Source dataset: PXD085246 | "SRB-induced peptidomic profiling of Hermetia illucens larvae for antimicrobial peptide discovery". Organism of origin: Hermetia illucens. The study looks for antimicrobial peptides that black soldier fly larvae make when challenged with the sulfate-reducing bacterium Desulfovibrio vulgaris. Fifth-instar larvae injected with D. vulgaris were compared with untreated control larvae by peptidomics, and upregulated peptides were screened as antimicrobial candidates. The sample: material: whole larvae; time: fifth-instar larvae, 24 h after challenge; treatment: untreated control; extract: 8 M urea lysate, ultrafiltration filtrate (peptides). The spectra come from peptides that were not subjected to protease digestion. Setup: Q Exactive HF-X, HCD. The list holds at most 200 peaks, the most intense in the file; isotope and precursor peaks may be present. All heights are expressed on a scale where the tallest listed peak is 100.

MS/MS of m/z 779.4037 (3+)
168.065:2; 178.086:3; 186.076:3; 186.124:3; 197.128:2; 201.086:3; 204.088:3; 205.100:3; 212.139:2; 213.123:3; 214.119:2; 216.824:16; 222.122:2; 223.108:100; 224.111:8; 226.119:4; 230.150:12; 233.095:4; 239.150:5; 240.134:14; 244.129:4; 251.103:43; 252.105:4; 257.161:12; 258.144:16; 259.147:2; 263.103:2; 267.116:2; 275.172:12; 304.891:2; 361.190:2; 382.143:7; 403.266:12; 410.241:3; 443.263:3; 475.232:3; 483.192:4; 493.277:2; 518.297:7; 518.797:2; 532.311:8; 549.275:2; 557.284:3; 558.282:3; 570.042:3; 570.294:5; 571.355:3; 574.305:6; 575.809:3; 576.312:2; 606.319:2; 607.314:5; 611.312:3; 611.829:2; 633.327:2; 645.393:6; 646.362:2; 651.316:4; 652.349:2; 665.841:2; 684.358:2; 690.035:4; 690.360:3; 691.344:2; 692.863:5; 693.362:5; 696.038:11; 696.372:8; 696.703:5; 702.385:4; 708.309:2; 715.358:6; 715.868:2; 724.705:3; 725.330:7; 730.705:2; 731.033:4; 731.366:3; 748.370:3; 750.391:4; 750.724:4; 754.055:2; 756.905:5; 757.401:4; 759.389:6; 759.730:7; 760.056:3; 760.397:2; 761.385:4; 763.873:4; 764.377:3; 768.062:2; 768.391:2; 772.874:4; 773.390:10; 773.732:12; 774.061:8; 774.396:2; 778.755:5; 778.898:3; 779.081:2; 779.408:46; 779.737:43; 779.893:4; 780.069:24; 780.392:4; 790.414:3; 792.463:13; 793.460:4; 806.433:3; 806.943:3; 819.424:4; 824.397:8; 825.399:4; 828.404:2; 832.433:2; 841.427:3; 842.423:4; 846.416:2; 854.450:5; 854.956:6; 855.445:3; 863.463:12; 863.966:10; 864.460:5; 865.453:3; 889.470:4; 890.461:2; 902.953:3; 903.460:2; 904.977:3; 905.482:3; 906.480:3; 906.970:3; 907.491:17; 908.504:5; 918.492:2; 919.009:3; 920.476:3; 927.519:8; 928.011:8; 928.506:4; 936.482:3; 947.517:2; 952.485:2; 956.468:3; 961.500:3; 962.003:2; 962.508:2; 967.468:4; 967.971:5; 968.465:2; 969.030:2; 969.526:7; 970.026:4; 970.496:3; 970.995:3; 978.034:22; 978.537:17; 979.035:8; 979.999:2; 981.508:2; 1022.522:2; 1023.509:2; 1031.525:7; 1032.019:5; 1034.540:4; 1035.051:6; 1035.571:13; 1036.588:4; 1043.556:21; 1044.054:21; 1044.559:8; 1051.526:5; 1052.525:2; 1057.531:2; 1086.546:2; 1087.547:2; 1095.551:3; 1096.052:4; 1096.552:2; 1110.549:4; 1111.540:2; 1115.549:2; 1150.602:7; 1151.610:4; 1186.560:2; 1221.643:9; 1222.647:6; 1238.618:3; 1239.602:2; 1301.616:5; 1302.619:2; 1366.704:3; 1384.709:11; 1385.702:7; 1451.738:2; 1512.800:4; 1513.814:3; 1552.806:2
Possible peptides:
1. SYMTKNVKYADKDFLEKQK - firm
Modified residues: none; Calculated monoisotopic mass: 2335.1882 Da; Intensity explained: 70%; Backbone bonds with an ion: 18 of 18; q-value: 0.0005; Measured neutral mass: 2335.189 Da; Stretches of unproven order: none
Labelled peaks: internal-NV-28 = 186.124 | internal-TK-18 = 212.139 | internal-NV = 214.119 | a2 = 223.108 | a2 iso1 = 224.111 | internal-TK = 230.150 | b2-18 = 233.095 | internal-DK = 244.129 | b2 = 251.103 | b2 iso1 = 252.105 | y2-18 = 257.161 | y2-17 = 258.144 | y2-17 iso1 = 259.147 | internal-DF = 263.103 | y2 = 275.172 | internal-MTK = 361.190 | b3 = 382.143 | y3 = 403.266 | internal-TKNV = 443.263 | internal-MTKN = 475.232 | b4 = 483.192 | y8^2+ = 518.297 | y8^2+ iso1 = 518.797 | y4 = 532.311 | b9-18^2+ = 549.275 | b9^2+ = 558.282 | y9^2+ = 575.809 | y9^2+ iso1 = 576.312 | y5 = 645.393 | b11^2+ = 651.316 | y11^2+ = 692.863 | y11^2+ iso1 = 693.362 | y17^3+ = 696.038 | y17^3+ iso1 = 696.372 | y17^3+ iso2 = 696.703 | b6-17 = 708.309 | b12^2+ = 715.358 | b6 = 725.330 | y18^3+ = 750.391 | y18^3+ iso1 = 750.724 | y12^2+ = 756.905 | y12^2+ iso1 = 757.401 | b13-18^2+ = 763.873 | b13-18^2+ iso1 = 764.377 | b13^2+ = 772.874 | parent^3+ = 779.408 | parent^3+ iso1 = 779.737 | parent^3+ iso2 = 780.069 | y6 = 792.463 | y6 iso1 = 793.460 | y13^2+ = 806.433 | b7 = 824.397 | b7 iso1 = 825.399 | b14^2+ = 846.416 | y14-18^2+ = 854.450 | y14-17^2+ = 854.956 | y14^2+ = 863.463 | y14^2+ iso1 = 863.966 | y7-18 = 889.470 | y7-17 = 890.461 | b15^2+ = 902.953 | b15^2+ iso1 = 903.460 | y7 = 907.491 | y15^2+ = 927.519 | b8 = 952.485 | b16^2+ = 967.468 | b16^2+ iso1 = 967.971 | b16^2+ iso2 = 968.465 | y16-18^2+ = 969.030 | y16-17^2+ = 969.526 | y16-17^2+ iso1 = 970.026 | y16^2+ = 978.034 | y16^2+ iso1 = 978.537 | y16^2+ iso2 = 979.035 | b17-18^2+ = 1022.522 | b17^2+ = 1031.525 | b17^2+ iso1 = 1032.019 | y17-18^2+ = 1034.540 | y8 = 1035.571 | y17^2+ = 1043.556 | y17^2+ iso1 = 1044.054 | y17^2+ iso2 = 1044.559 | b18-18^2+ = 1086.546 | b18^2+ = 1095.551 | b18^2+ iso1 = 1096.052 | b18^2+ iso2 = 1096.552 | b9 = 1115.549 | y9 = 1150.602 | y9 iso1 = 1151.610 | y10 = 1221.643 | y10 iso1 = 1222.647 | b11 = 1301.616 | b11 iso1 = 1302.619 | y11-18 = 1366.704 | y11 = 1384.709 | y11 iso1 = 1385.702 | y12 = 1512.800 | y12 iso1 = 1513.814